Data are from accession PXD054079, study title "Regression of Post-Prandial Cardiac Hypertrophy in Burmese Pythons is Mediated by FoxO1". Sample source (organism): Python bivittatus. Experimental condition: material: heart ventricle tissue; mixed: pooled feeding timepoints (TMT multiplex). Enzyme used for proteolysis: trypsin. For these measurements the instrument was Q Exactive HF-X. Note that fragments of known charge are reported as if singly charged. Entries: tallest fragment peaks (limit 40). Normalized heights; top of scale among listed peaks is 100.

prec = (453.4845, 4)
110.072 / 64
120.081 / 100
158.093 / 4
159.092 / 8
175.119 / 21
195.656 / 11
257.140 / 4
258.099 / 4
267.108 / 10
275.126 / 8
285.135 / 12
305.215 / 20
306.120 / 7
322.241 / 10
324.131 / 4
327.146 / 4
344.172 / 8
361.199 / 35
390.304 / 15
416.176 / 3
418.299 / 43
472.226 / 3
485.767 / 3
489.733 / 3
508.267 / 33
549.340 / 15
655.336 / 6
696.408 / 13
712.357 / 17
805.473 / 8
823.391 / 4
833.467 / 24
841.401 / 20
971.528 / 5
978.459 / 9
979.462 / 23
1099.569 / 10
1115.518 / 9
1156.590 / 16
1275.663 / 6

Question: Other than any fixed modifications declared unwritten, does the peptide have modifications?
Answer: Yes, a TMTpro tag on the N-terminus.

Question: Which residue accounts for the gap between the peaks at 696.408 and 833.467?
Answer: A difference of 137.059 is observed; it matches histidine (H), residue mass 137.059.

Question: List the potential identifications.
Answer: [TMTpro]-IMFHHEGFFWR
Posterior probability: 99%

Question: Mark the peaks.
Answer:
y1 175.119
y2 361.199
y3 508.267
y4 655.336
y5 712.357
y6 841.401
y7 978.459
y7^2+ 489.733
y8 1115.518
b1 418.299
b2 549.340
b3 696.408
b4 833.467
b5^2+ 485.767
b6 1099.569
b7 1156.590
y1-NH3 158.093
y2-NH3 344.172
y6-H2O 823.391
a1 390.304
a4 805.473
int FH-CO 257.140
int HE 267.108
int HH 275.126
int FH 285.135
int HEG-H2O 306.120
int HEG 324.131
int MFH 416.176
imm H 110.072
imm F 120.081
imm W 159.092
whole tag 305.215